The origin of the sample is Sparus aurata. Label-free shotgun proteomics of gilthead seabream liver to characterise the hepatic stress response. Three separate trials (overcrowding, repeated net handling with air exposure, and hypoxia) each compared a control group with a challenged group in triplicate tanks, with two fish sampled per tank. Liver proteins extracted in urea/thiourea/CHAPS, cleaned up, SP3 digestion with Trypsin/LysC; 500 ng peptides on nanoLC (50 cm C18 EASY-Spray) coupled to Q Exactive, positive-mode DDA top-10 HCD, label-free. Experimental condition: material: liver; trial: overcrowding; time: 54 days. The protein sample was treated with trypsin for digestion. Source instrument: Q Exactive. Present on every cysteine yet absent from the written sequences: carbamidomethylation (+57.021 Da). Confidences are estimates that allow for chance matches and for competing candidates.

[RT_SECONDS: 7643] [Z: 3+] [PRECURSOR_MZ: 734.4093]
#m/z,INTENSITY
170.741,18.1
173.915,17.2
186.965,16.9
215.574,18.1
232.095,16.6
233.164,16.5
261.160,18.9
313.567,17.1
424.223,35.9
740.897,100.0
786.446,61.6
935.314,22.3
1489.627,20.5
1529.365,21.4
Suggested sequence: LFYLALPPTVYHPVSTNIR (uncertain)
Observed mass: 2200.206 Da
Ions assigned: 786.446: y7 | 740.897: y13^2 | 261.160: b2 | 424.223: b3 | 233.164: a2